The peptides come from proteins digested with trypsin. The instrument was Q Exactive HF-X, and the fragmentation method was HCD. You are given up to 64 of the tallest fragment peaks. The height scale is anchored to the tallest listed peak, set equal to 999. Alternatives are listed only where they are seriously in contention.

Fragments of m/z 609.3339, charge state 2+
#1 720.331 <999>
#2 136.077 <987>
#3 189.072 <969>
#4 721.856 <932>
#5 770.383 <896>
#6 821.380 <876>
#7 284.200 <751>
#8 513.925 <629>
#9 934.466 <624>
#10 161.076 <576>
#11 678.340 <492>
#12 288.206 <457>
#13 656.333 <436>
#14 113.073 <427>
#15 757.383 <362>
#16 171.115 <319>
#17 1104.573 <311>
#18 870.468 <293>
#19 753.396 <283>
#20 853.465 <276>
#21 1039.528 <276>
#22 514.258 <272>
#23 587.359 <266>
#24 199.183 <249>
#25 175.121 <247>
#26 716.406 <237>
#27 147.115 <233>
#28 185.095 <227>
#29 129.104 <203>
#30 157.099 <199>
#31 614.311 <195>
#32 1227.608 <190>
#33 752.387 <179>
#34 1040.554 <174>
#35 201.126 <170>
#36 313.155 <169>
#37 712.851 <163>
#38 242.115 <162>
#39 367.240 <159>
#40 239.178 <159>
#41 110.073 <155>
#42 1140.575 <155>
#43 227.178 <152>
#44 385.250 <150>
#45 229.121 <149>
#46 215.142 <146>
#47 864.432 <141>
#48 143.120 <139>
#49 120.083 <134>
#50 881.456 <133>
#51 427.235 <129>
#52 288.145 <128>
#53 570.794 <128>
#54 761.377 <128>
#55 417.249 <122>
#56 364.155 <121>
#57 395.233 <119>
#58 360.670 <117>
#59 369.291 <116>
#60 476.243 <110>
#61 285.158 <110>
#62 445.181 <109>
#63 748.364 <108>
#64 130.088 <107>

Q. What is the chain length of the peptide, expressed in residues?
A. Peptide length = 11 residues.

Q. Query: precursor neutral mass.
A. Take the m/z, subtract 1.00728, multiply what remains by 2, and you get 1216.653 Da.

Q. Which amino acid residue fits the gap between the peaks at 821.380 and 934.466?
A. For a gap of 113.086, the match is leucine or isoleucine (L/I), with residue mass 113.084.

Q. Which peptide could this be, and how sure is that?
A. IGIITPM(+15.99)AEEK - almost certain

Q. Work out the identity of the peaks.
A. 129.104: y1-H2O | 130.088: y1-NH3 | 143.120: a2 | 147.115: y1 | 171.115: b2 | 284.200: b3 | 360.670: y6^2+ | 385.250: internal GIIT | 445.181: internal PM(+15.99)AE | 476.243: y4 | 656.333: y6-CH4SO | 720.331: y6 | 757.383: y7-CH4SO | 821.380: y7 | 870.468: y8-CH4SO | 934.466: y8 | 1104.573: y10
Probable second peptide in the scan: GMVPSGASTGEHEAVELR [z=3] - 175.121: y1 | 189.072: b2 | 288.206: y2 | 417.249: y3 | 587.359: y5 | 716.406: y6 | 853.465: y7 | 1039.528: y9 | 1140.575: y10 | 1227.608: y11